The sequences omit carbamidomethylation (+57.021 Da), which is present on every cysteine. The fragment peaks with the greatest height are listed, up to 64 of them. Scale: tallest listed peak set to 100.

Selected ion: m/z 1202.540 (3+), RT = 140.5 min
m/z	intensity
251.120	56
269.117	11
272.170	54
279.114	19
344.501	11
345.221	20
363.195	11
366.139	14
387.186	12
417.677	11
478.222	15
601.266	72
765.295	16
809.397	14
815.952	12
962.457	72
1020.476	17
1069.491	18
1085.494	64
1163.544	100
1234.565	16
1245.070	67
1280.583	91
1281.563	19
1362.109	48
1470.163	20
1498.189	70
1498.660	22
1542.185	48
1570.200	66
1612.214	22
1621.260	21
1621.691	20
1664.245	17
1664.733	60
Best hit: MFSTGSGNTYAYGVMDSGYRPNLSPEEAYDLGR
Match confidence: probable, 90%
Elemental formula: C156H229N41O54S2
Monoisotopic mass: 3604.5875 Da
Share of listed intensity explained: 64%
Bond coverage: 10 of 32
Protein match: Proteasome subunit beta type-8 (PSMB8, P28062)
Position in protein: 197-229
Organism: Homo sapiens
Neutral mass: 3604.598 Da
Residues the ladder does not order: M1-F2, S3-T4, G5-S6, G7-T9, G13-V14, M15-D16, S17-D30, L31-R33
Matched peaks: 251.120 (a_2) | 279.114 (b_2) | 345.221 (y_3) | 765.295 (b_8-NH3) | 962.457 (y_17 2+) | 1085.494 (y_19 2+) | 1163.544 (y_21 2+) | 1245.070 (y_22 2+) | 1280.583 (y_23 2+) | 1362.109 (y_24 2+) | 1498.189 (y_27 2+) | 1570.200 (y_29 2+) | 1612.214 (y_30-NH3 2+) | 1664.245 (y_31 2+) | 1664.733 (y_31 2+ isotope)

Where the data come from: The sample originates from Homo sapiens. Sample conditions: material: cultured cells; medium: RPMI 1640 with 10% fetal calf serum. Tandem mass spectra were obtained by HCD.